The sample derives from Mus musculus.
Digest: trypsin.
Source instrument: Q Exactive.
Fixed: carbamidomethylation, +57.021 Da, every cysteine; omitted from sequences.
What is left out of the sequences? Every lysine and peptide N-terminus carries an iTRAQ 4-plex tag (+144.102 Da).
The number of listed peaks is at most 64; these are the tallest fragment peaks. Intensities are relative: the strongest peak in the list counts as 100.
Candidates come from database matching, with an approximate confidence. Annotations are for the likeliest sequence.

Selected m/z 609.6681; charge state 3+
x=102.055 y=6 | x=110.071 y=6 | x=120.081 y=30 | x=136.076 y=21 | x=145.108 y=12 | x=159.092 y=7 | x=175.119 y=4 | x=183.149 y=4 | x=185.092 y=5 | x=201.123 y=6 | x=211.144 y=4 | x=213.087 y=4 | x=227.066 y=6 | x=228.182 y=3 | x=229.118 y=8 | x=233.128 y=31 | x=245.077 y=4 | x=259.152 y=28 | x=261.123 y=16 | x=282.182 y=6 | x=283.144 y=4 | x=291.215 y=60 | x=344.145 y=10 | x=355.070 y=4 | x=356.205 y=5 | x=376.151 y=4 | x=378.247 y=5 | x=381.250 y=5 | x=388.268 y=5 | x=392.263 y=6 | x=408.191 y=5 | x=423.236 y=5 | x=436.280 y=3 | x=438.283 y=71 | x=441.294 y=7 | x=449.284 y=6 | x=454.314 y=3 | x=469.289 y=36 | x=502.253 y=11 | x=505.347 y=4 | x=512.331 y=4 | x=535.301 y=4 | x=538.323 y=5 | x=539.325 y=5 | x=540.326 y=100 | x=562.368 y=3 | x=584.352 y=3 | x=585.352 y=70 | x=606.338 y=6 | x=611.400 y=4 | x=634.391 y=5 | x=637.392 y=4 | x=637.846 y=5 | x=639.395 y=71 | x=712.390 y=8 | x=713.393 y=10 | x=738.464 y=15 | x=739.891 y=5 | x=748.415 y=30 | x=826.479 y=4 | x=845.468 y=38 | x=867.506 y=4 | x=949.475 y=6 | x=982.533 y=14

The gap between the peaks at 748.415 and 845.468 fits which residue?
They sit 97.053 apart, and that matches proline (P) (residue mass 97.053).

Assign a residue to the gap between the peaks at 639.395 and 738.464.
The interval measures 99.069 and matches valine (V), residue mass 99.068.

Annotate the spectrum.
102.055: imm. E
120.081: imm. F
136.076: imm. Y
145.108: tag ion
183.149: internal-PL-28
185.092: internal-DP-28
201.123: internal-VE-28
211.144: internal-PL
213.087: internal-DP
227.066: internal-ED-18
229.118: internal-VE
233.128: internal-PY-28
245.077: internal-ED
259.152: b1
261.123: internal-PY
282.182: internal-PLA
291.215: y1
344.145: internal-VED
356.205: b2
376.151: internal-DPY
381.250: internal-PLAV
408.191: internal-PYF
423.236: y5(2+)
438.283: y2
441.294: a3
469.289: b3
512.331: a4
540.326: b4
585.352: y3
611.400: a5
639.395: b5
738.464: b6
748.415: y4
845.468: y5
867.506: b7
982.533: b8

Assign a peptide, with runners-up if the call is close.
1. NPLAVVEDPYFFK - 99%